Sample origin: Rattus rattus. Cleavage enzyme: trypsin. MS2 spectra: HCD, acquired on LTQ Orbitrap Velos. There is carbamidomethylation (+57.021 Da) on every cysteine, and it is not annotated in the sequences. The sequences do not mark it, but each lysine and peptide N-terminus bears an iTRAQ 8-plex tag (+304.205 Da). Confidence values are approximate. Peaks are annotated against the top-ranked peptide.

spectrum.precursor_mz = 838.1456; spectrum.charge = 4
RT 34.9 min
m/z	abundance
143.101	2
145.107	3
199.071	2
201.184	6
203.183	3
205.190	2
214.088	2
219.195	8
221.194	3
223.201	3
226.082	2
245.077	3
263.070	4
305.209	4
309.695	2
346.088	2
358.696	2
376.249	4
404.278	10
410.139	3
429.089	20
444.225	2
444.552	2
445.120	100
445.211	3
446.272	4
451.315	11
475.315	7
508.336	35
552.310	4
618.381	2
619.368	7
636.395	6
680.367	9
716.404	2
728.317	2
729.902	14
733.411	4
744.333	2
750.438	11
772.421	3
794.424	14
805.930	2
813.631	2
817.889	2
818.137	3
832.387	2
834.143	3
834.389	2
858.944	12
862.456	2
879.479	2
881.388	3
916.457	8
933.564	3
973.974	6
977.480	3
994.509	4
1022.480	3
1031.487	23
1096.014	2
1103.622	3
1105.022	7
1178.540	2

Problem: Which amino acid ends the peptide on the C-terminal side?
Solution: Lysine (K)

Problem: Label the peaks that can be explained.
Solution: 245.077 internal-ED | 263.070 internal-M(+15.99)D | 305.209 cleaved tag | 346.088 internal-DDD | 404.278 b1 | 410.139 internal-DFM(+15.99) | 446.272 b5^2 | 451.315 y1 | 475.315 b2 | 508.336 y2 | 552.310 b7^2 | 618.381 y3-18 | 619.368 y3-17 | 636.395 y3 | 680.367 b9^2 | 729.902 b10^2 | 733.411 y4-17 | 750.438 y4 | 794.424 b11^2 | 858.944 b12^2 | 862.456 y5-17 | 879.479 y5 | 916.457 b13^2 | 973.974 b14^2 | 977.480 y6-17 | 994.509 y6 | 1022.480 b15-18^2 | 1031.487 b15^2 | 1096.014 b16-18^2 | 1103.622 b7 | 1105.022 b16^2 | 1178.540 b17^2

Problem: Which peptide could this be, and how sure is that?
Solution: VAPYRPDQQVEEDDDFM(+15.99)DENQGK
Confidence: near certain
Close rivals: none close

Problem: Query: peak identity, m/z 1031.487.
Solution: At m/z 1031.487: b15^2, corresponding to the first 15 residues (VAPYRPDQQVEEDDD), charge 2+.

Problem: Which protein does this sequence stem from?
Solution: SPT6 homolog, histone chaperone and transcription elongation factor (Supt6h, F1LR36, Rattus norvegicus), residues 755 to 777; it is shared, with other genes numbering 1.

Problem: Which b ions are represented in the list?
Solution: b1, b2, b5, b7, b9, b10, b11, b12, b13, b14, b15, b16 and b17.

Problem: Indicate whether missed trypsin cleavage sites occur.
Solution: Missed sites: 0.